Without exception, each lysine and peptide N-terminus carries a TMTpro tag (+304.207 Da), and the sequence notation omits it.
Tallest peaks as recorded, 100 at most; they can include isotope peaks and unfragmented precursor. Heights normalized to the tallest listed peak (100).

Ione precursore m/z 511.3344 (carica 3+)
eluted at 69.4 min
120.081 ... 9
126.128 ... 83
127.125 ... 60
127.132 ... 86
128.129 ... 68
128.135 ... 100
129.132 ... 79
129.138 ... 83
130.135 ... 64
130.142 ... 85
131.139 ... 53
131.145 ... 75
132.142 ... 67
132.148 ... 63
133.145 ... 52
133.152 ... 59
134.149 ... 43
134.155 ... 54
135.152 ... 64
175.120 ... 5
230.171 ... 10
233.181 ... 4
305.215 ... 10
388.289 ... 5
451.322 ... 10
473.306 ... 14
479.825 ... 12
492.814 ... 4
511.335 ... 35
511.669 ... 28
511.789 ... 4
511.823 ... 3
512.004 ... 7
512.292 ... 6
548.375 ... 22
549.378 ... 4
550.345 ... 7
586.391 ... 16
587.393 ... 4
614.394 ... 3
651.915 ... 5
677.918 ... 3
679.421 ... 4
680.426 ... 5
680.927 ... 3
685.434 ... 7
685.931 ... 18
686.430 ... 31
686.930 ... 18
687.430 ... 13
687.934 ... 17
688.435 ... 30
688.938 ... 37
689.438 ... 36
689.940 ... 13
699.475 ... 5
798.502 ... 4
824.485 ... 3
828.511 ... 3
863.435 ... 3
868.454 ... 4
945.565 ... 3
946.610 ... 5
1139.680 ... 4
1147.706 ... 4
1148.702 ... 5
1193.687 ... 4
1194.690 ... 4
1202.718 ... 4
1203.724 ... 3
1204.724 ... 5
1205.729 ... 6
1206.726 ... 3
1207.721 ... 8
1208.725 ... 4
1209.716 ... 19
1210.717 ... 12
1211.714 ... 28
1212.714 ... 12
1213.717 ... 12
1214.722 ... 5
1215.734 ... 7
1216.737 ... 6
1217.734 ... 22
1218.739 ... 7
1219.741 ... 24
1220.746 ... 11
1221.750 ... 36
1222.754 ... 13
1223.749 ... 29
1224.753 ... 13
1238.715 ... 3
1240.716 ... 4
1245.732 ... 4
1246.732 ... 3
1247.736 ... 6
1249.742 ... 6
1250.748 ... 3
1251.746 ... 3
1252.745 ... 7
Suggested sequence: PALLERPK, good
Modifications: only the fixed ones
Calculated monoisotopic mass: 1530.9743 Da
Share of listed intensity explained: 68%
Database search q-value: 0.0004
From protein: G protein pathway suppressor 2 (Gps2, Q921N8)
Protein positions: 2-9
Organism: Mus musculus
Stretches of unproven order: P1-A2
Peak assignments:
mz,ion
128.135,reporter
127.132,reporter
130.142,reporter
129.138,reporter
126.128,reporter
129.132,reporter
131.145,reporter
128.129,reporter
132.142,reporter
135.152,reporter
130.135,reporter
132.148,reporter
127.125,reporter
133.152,reporter
134.155,reporter
131.139,reporter
133.145,reporter
134.149,reporter
511.335,p+++
511.669,p+++ iso1
548.375,y2
586.391,b3
473.306,b2
305.215,intact tag
451.322,y1
512.004,p+++ iso2
946.610,y5
699.475,b4
587.393,b3 iso1
492.814,b6++
549.378,y2 iso1
828.511,b5

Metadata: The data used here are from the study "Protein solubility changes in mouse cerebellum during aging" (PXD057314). The specimen is from Mus musculus. The sample: run type: fraction series; material: cerebellum; fraction: 20. Proteolysis was carried out with trypsin. Instrument: Orbitrap Exploris 480, HCD.